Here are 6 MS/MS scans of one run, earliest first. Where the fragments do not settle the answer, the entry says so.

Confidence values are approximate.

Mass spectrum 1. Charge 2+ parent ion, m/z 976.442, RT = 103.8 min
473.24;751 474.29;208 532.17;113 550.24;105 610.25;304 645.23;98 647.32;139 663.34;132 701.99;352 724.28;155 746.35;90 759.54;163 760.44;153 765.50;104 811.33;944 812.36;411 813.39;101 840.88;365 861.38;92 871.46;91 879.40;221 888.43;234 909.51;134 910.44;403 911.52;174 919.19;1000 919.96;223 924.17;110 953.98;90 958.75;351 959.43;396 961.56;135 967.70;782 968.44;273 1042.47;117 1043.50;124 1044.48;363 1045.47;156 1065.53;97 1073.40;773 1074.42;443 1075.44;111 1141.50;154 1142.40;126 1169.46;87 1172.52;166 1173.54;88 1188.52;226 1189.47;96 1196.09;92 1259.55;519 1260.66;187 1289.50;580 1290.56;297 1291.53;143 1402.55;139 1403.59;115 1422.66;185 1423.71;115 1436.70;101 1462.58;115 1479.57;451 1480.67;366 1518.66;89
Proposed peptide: N[Deamidated]GVYDITDYVSNHPGGSR (95%)
Theoretical neutral mass: 1950.8708 Da
Ion assignments:
473.24;751[y5] 474.29;208[y5 13C] 532.17;113[b5-H2O] 550.24;105[b5] 610.25;304[y6] 645.23;98[b6-H2O] 647.32;139[unassigned] 663.34;132[b6] 701.99;352[y13^2+] 724.28;155[y7] 746.35;90[b7-H2O] 759.54;163[y14^2+] 760.44;153[unassigned] 765.50;104[unassigned] 811.33;944[y8] 812.36;411[y8 13C] 813.39;101[unassigned] 840.88;365[y15^2+] 861.38;92[b8-H2O] 871.46;91[unassigned] 879.40;221[b8] 888.43;234[unassigned] 909.51;134[unassigned] 910.44;403[y9] 911.52;174[y9 13C] 919.19;1000[y17^2+] 919.96;223[unassigned] 924.17;110[unassigned] 953.98;90[unassigned] 958.75;351[unassigned] 959.43;396[unassigned] 961.56;135[unassigned] 967.70;782[prec-H2O^2+] 968.44;273[unassigned] 1042.47;117[b9] 1043.50;124[unassigned] 1044.48;363[unassigned] 1045.47;156[unassigned] 1065.53;97[unassigned] 1073.40;773[y10] 1074.42;443[y10 13C] 1075.44;111[unassigned] 1141.50;154[b10] 1142.40;126[b10 13C] 1169.46;87[unassigned] 1172.52;166[unassigned] 1173.54;88[unassigned] 1188.52;226[y11] 1189.47;96[y11 13C] 1196.09;92[unassigned] 1259.55;519[unassigned] 1260.66;187[unassigned] 1289.50;580[y12] 1290.56;297[y12 13C] 1291.53;143[unassigned] 1402.55;139[y13] 1403.59;115[y13 13C] 1422.66;185[unassigned] 1423.71;115[unassigned] 1436.70;101[unassigned] 1462.58;115[b13-NH3] 1479.57;451[b13] 1480.67;366[b13 13C] 1518.66;89[unassigned]

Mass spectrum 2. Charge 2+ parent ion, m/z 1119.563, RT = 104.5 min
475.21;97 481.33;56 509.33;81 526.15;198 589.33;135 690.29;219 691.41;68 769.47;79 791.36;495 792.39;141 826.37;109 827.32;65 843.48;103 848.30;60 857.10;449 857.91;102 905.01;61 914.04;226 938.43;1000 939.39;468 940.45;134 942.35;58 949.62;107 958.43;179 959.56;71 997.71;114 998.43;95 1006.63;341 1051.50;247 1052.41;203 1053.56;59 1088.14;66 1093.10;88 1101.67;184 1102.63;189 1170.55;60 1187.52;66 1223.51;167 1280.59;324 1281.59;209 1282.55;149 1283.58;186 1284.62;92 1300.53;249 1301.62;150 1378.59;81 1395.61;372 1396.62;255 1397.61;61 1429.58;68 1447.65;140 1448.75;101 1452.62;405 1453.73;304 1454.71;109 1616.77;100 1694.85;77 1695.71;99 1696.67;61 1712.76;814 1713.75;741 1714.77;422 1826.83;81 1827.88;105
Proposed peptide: LINANPYGN[Deamidated]GTAIFTTNGATAR (98%)
Theoretical neutral mass: 2237.1077 Da
Ion assignments:
475.21;97[y5] 481.33;56[unassigned] 509.33;81[b5-NH3] 526.15;198[b5] 589.33;135[y6] 690.29;219[y7] 691.41;68[y7 13C] 769.47;79[b7-NH3] 791.36;495[y8] 792.39;141[y8 13C] 826.37;109[b8-NH3] 827.32;65[b8-NH3 13C] 843.48;103[b8] 848.30;60[unassigned] 857.10;449[y17^2+] 857.91;102[unassigned] 905.01;61[y18-H2O^2+] 914.04;226[y18^2+] 938.43;1000[y9] 939.39;468[y9 13C] 940.45;134[unassigned] 942.35;58[unassigned] 949.62;107[y19^2+] 958.43;179[b9] 959.56;71[b9 13C] 997.71;114[unassigned] 998.43;95[b10-NH3] 1006.63;341[y20^2+] 1051.50;247[y10] 1052.41;203[y10 13C] 1053.56;59[unassigned] 1088.14;66[unassigned] 1093.10;88[unassigned] 1101.67;184[unassigned] 1102.63;189[unassigned] 1170.55;60[b12-NH3] 1187.52;66[b12] 1223.51;167[y12] 1280.59;324[y13] 1281.59;209[y13 13C] 1282.55;149[unassigned] 1283.58;186[b13-NH3] 1284.62;92[b13-NH3 13C] 1300.53;249[b13] 1301.62;150[b13 13C] 1378.59;81[y14-NH3] 1395.61;372[y14] 1396.62;255[y14 13C] 1397.61;61[unassigned] 1429.58;68[b14-H2O] 1447.65;140[b14] 1448.75;101[b14 13C] 1452.62;405[y15] 1453.73;304[y15 13C] 1454.71;109[unassigned] 1616.77;100[unassigned] 1694.85;77[y17-H2O] 1695.71;99[y17-NH3] 1696.67;61[y17-NH3 13C] 1712.76;814[y17] 1713.75;741[y17 13C] 1714.77;422[unassigned] 1826.83;81[y18] 1827.88;105[y18 13C]

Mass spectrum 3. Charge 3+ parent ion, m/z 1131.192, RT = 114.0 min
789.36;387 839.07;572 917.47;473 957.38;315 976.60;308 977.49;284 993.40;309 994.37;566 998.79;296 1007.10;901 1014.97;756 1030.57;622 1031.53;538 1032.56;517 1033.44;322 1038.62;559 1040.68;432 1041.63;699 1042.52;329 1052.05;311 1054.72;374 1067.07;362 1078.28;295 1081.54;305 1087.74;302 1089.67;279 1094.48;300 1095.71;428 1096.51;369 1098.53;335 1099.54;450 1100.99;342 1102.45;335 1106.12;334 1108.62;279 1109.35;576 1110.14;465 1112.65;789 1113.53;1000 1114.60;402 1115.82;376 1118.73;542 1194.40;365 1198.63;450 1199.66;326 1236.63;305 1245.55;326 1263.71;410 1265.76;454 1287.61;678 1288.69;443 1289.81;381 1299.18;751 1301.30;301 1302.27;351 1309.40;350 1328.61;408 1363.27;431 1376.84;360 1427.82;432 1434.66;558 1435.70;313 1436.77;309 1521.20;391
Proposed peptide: YNC[Carbamidomethyl]VEKAESIDEC[Carbamidomethyl]DNKFGSILQC[Carbamidomethyl]VQAGVR at M+2 (85%)
Theoretical neutral mass: 3388.5486 Da
Ion assignments:
789.36;387[y7] 839.07;572[y15^2+] 917.47;473[y8] 957.38;315[unassigned] 976.60;308[y17^2+] 977.49;284[unassigned] 993.40;309[unassigned] 994.37;566[b8] 998.79;296[unassigned] 1007.10;901[unassigned] 1014.97;756[unassigned] 1030.57;622[y9] 1031.53;538[unassigned] 1032.56;517[unassigned] 1033.44;322[unassigned] 1038.62;559[unassigned] 1040.68;432[unassigned] 1041.63;699[unassigned] 1042.52;329[unassigned] 1052.05;311[b17^2+] 1054.72;374[unassigned] 1067.07;362[unassigned] 1078.28;295[unassigned] 1081.54;305[unassigned] 1087.74;302[unassigned] 1089.67;279[y19-H2O^2+] 1094.48;300[unassigned] 1095.71;428[unassigned] 1096.51;369[unassigned] 1098.53;335[y19^2+] 1099.54;450[unassigned] 1100.99;342[unassigned] 1102.45;335[unassigned] 1106.12;334[unassigned] 1108.62;279[unassigned] 1109.35;576[unassigned] 1110.14;465[unassigned] 1112.65;789[unassigned] 1113.53;1000[unassigned] 1114.60;402[unassigned] 1115.82;376[unassigned] 1118.73;542[unassigned] 1194.40;365[b10] 1198.63;450[y21^2+] 1199.66;326[unassigned] 1236.63;305[unassigned] 1245.55;326[unassigned] 1263.71;410[unassigned] 1265.76;454[unassigned] 1287.61;678[y12] 1288.69;443[y12 13C] 1289.81;381[unassigned] 1299.18;751[unassigned] 1301.30;301[b22^2+] 1302.27;351[unassigned] 1309.40;350[unassigned] 1328.61;408[unassigned] 1363.27;431[unassigned] 1376.84;360[unassigned] 1427.82;432[unassigned] 1434.66;558[y13] 1435.70;313[y13 13C] 1436.77;309[unassigned] 1521.20;391[unassigned]

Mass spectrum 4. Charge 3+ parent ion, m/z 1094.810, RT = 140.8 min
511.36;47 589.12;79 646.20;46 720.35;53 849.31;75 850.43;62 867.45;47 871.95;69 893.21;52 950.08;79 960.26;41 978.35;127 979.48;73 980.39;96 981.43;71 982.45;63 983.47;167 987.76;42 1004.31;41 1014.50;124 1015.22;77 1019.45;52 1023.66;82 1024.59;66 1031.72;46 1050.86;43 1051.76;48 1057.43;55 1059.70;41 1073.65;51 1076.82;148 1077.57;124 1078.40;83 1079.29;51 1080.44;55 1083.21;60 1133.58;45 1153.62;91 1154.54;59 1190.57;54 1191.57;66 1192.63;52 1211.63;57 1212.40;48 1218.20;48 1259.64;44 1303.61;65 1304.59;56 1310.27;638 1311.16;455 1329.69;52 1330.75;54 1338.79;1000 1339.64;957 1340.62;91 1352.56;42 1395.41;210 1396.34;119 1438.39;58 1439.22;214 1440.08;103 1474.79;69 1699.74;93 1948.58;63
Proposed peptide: DGYASLGPSEFLFGVYDGHGGC[Propionamide]GC[Carbamidomethyl]SSTVSER (35%)
Ion assignments:
511.36;47[unassigned] 589.12;79[unassigned] 646.20;46[b7-H2O] 720.35;53[unassigned] 849.31;75[unassigned] 850.43;62[unassigned] 867.45;47[unassigned] 871.95;69[y16^2+] 893.21;52[unassigned] 950.08;79[y18^2+] 960.26;41[unassigned] 978.35;127[unassigned] 979.48;73[unassigned] 980.39;96[unassigned] 981.43;71[unassigned] 982.45;63[unassigned] 983.47;167[y28^3+] 987.76;42[unassigned] 1004.31;41[unassigned] 1014.50;124[y19-H2O^2+] 1015.22;77[unassigned] 1019.45;52[unassigned] 1023.66;82[y19^2+] 1024.59;66[unassigned] 1031.72;46[unassigned] 1050.86;43[unassigned] 1051.76;48[unassigned] 1057.43;55[unassigned] 1059.70;41[unassigned] 1073.65;51[unassigned] 1076.82;148[unassigned] 1077.57;124[unassigned] 1078.40;83[unassigned] 1079.29;51[unassigned] 1080.44;55[unassigned] 1083.21;60[unassigned] 1133.58;45[unassigned] 1153.62;91[y21^2+] 1154.54;59[unassigned] 1190.57;54[unassigned] 1191.57;66[unassigned] 1192.63;52[unassigned] 1211.63;57[unassigned] 1212.40;48[unassigned] 1218.20;48[y22^2+] 1259.64;44[b24^2+] 1303.61;65[unassigned] 1304.59;56[unassigned] 1310.27;638[y24^2+] 1311.16;455[unassigned] 1329.69;52[y25-H2O^2+] 1330.75;54[unassigned] 1338.79;1000[y25^2+] 1339.64;957[unassigned] 1340.62;91[unassigned] 1352.56;42[unassigned] 1395.41;210[y26^2+] 1396.34;119[unassigned] 1438.39;58[unassigned] 1439.22;214[unassigned] 1440.08;103[unassigned] 1474.79;69[unassigned] 1699.74;93[unassigned] 1948.58;63[unassigned]

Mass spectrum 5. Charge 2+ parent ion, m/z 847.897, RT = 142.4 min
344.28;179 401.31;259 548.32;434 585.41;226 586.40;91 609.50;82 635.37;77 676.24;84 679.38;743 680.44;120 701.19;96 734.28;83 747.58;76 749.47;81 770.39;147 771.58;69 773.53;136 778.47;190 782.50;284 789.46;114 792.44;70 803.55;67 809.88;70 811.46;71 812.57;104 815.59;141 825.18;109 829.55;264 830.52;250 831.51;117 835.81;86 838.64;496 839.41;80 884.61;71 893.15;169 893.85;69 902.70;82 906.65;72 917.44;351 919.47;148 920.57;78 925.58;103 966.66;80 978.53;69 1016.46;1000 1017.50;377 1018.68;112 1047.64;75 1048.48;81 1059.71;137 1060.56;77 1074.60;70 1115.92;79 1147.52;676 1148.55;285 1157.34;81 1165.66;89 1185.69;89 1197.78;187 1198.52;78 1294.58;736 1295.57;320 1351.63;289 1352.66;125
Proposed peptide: LHGDSPYFVMFGPDI (99%)
Theoretical neutral mass: 1693.7810 Da | Termini: one end was not made by the enzyme
Ion assignments:
344.28;179[y3] 401.31;259[y4] 548.32;434[y5] 585.41;226[unassigned] 586.40;91[unassigned] 609.50;82[unassigned] 635.37;77[unassigned] 676.24;84[unassigned] 679.38;743[y6] 680.44;120[y6 13C] 701.19;96[unassigned] 734.28;83[unassigned] 747.58;76[unassigned] 749.47;81[unassigned] 770.39;147[b7] 771.58;69[b7 13C] 773.53;136[unassigned] 778.47;190[y7] 782.50;284[b14^2+ or y14-H2O^2+] 789.46;114[unassigned] 792.44;70[unassigned] 803.55;67[unassigned] 809.88;70[unassigned] 811.46;71[unassigned] 812.57;104[unassigned] 815.59;141[unassigned] 825.18;109[unassigned] 829.55;264[unassigned] 830.52;250[unassigned] 831.51;117[unassigned] 835.81;86[unassigned] 838.64;496[prec-H2O^2+] 839.41;80[unassigned] 884.61;71[unassigned] 893.15;169[unassigned] 893.85;69[unassigned] 902.70;82[unassigned] 906.65;72[unassigned] 917.44;351[b8] 919.47;148[unassigned] 920.57;78[unassigned] 925.58;103[y8] 966.66;80[unassigned] 978.53;69[unassigned] 1016.46;1000[b9] 1017.50;377[b9 13C] 1018.68;112[unassigned] 1047.64;75[unassigned] 1048.48;81[unassigned] 1059.71;137[unassigned] 1060.56;77[unassigned] 1074.60;70[unassigned] 1115.92;79[unassigned] 1147.52;676[b10] 1148.55;285[b10 13C] 1157.34;81[unassigned] 1165.66;89[unassigned] 1185.69;89[y10] 1197.78;187[unassigned] 1198.52;78[unassigned] 1294.58;736[b11] 1295.57;320[b11 13C] 1351.63;289[b12] 1352.66;125[b12 13C]

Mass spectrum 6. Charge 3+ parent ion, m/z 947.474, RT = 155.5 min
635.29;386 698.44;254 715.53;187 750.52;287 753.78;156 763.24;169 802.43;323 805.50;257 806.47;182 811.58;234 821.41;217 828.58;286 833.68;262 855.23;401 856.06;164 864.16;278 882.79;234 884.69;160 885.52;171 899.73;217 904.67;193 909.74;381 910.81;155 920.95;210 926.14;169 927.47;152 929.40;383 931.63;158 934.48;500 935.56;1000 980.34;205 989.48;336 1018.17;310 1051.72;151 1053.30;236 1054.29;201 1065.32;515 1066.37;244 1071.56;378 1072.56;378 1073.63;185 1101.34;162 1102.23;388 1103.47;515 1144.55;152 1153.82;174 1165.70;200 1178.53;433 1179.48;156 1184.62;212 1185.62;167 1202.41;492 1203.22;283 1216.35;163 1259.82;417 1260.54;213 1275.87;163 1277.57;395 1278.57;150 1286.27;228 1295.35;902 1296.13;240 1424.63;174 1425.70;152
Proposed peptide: LHASTKEDLEEISAMIHEAVTNESGK at M+1 (90%)
Theoretical neutral mass: 2838.3706 Da
Ion assignments:
635.29;386[y6] 698.44;254[unassigned] 715.53;187[unassigned] 750.52;287[unassigned] 753.78;156[unassigned] 763.24;169[b14^2+] 802.43;323[unassigned] 805.50;257[y8] 806.47;182[unassigned] 811.58;234[unassigned] 821.41;217[unassigned] 828.58;286[b15^2+] 833.68;262[unassigned] 855.23;401[unassigned] 856.06;164[unassigned] 864.16;278[unassigned] 882.79;234[unassigned] 884.69;160[unassigned] 885.52;171[unassigned] 899.73;217[unassigned] 904.67;193[unassigned] 909.74;381[y25^3+] 910.81;155[unassigned] 920.95;210[unassigned] 926.14;169[unassigned] 927.47;152[unassigned] 929.40;383[unassigned] 931.63;158[unassigned] 934.48;500[y9] 935.56;1000[unassigned] 980.34;205[unassigned] 989.48;336[unassigned] 1018.17;310[b18^2+] 1051.72;151[unassigned] 1053.30;236[unassigned] 1054.29;201[unassigned] 1065.32;515[unassigned] 1066.37;244[unassigned] 1071.56;378[y10] 1072.56;378[unassigned] 1073.63;185[unassigned] 1101.34;162[unassigned] 1102.23;388[unassigned] 1103.47;515[b20^2+] 1144.55;152[unassigned] 1153.82;174[b21^2+] 1165.70;200[y21^2+] 1178.53;433[unassigned] 1179.48;156[unassigned] 1184.62;212[y11] 1185.62;167[y11 13C] 1202.41;492[unassigned] 1203.22;283[unassigned] 1216.35;163[y22^2+] 1259.82;417[y23^2+] 1260.54;213[unassigned] 1275.87;163[unassigned] 1277.57;395[unassigned] 1278.57;150[unassigned] 1286.27;228[unassigned] 1295.35;902[y24^2+] 1296.13;240[unassigned] 1424.63;174[unassigned] 1425.70;152[unassigned]

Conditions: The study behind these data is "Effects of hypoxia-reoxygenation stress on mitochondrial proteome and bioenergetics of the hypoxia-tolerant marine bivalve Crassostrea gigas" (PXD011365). Organism: Magallana gigas. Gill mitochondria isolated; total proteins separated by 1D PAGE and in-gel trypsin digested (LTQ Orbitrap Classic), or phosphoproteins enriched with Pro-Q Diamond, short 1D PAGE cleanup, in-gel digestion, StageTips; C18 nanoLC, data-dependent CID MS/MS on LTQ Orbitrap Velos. Experimental condition: material: gill mitochondria; extract: phosphoprotein-enriched mitochondrial proteins. Peptides were generated by digestion with trypsin. The data were collected using CID fragmentation. The fragment scans are low resolution (about ±0.5 m/z).